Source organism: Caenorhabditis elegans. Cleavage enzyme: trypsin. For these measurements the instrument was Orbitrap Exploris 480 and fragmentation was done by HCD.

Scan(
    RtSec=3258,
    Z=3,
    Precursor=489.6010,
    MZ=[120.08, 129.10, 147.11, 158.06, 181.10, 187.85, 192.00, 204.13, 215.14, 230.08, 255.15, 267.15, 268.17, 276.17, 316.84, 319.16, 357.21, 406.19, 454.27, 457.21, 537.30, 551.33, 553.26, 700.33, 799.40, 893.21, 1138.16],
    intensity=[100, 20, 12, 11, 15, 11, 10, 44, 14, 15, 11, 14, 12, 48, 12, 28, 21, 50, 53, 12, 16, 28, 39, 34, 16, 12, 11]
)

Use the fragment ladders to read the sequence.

The precursor is at m/z 489.6010, its charge is 3+, and its neutral mass is 1465.781 Da.

The y series goes from the C-terminus, and its starting value is water plus a proton (19.018):
y1 147.11: +128.09 = K
y2 204.13: +57.02 = G
y3 319.16: +115.03 = maybe D
y4 406.19: +87.03 = S
y5 553.26: +147.07 = F
y6 700.33: +147.07 = F
y7 799.40: +99.07 = V
The whole peptide (MH+) lies 667.39 above the last y ion, matching a gap that this step does not resolve

Start at 1.007 (a proton) and follow the b series from the N-terminus:
b2 215.14: +214.13 = tentatively L/I + T, order unknown
b4 357.21: +142.07 = maybe A + A

Across the two ladders, b 357.21 to the complement of y 799.40: 311.19 = a gap that this step does not resolve

That gives {214.13}{142.07}{311.19}VFFS{115.03}GK; these steps do not settle the rest.

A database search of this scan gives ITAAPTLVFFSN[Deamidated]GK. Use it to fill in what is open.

IT accounts for the 214.13 gap (calc. 214.132).
AA accounts for the 142.07 gap (calc. 142.074).
PTL accounts for the 311.19 gap (calc. 311.185).
N[Deamidated] accounts for the 115.03 gap (calc. 115.027).
Calculated mass 1465.782 Da; observed 1465.781 Da.

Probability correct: 0.99
Peak identities: 147.11 (y1), 204.13 (y2), 319.16 (y3), 406.19 (y4), 553.26 (y5), 700.33 (y6), 799.40 (y7), 215.14 (b2), 357.21 (b4), 129.10 (y1-H2O), 268.17 (b3-H2O), 537.30 (b6-H2O), 120.08 (Imm-F)